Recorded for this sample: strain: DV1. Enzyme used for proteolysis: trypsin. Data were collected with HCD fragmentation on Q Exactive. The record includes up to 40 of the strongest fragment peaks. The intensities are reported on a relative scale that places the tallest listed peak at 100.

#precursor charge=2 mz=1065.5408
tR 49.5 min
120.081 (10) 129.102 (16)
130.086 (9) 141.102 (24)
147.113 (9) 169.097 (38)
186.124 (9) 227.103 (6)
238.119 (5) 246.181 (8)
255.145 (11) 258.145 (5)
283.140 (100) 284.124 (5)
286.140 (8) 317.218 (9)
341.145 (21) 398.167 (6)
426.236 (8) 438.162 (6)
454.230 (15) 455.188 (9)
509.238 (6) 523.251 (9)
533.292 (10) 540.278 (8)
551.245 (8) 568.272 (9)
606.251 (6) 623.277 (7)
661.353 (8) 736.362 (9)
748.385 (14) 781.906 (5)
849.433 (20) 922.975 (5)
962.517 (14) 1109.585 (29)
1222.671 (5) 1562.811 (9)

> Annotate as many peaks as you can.
y1 +K 147.113
y2 +V 246.181
y3 +A 317.218
y5 +SE 533.292
y7 +GA 661.353
y8 +S 748.385
y9 +T 849.433
y10 +L 962.517
y11 +F 1109.585
y12 +I 1222.671
y15 +PEN 1562.811
y15++ 781.906
y18++ +PAN 922.975
b3 +DGI 286.140
b5 +PA 454.230
b6 +N 568.272
y1-H2O 129.102
y1-NH3 130.086
b6-NH3 551.245
a3 258.145
a5 426.236
a6 540.278
internal-PA-CO 141.102
internal-PA 169.097
internal-PE 227.103
internal-PAN 283.140
internal-NPE 341.145
internal-NPEN 455.188
internal-PANPE 509.238
internal-PANPEN 623.277
imm. F 120.081

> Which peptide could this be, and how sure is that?
DGIPANPENIFLTSGASEAVK [99%]